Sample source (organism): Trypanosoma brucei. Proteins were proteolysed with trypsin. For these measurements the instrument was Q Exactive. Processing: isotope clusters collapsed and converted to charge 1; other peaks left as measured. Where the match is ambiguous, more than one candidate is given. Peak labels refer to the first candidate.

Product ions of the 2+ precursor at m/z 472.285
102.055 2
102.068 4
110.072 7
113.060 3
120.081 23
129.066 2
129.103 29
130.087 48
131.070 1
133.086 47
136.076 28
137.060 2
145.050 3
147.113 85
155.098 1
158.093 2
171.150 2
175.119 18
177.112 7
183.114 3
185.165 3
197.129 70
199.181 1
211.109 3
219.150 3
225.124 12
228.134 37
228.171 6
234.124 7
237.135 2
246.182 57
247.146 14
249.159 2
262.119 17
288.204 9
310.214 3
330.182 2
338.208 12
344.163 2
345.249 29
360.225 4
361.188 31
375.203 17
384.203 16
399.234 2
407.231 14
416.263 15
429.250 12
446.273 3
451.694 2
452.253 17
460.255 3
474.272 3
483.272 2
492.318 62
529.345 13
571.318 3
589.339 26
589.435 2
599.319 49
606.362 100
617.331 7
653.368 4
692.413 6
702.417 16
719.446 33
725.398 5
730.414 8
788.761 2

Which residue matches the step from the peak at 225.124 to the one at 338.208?
The gap amounts to 113.084; the matching residue is leucine or isoleucine (L/I) at residue mass 113.084.

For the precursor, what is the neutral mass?
942.555 Da, the result of (m/z minus 1.00728) times 2.

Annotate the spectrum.
immonium F	120.081
y1-H2O	129.103
y1-NH3	130.087
y1	147.113
a2	197.129
int FV-CO	219.150
b2	225.124
int LN	228.134
y2-H2O	228.171
int NF-CO	234.124
y2	246.182
int FV	247.146
int NF	262.119
a3	310.214
b3	338.208
y3	345.249
y6^2	360.225
int NFV	361.188
int LNF	375.203
b4	452.253
int NFVV	460.255
int LNFV	474.272
y4	492.318
y5-NH3	589.339
b5	599.319
y5	606.362
y6-NH3	702.417
y6	719.446

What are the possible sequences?
[-17.0265]-QLLNFVVK, probability 99%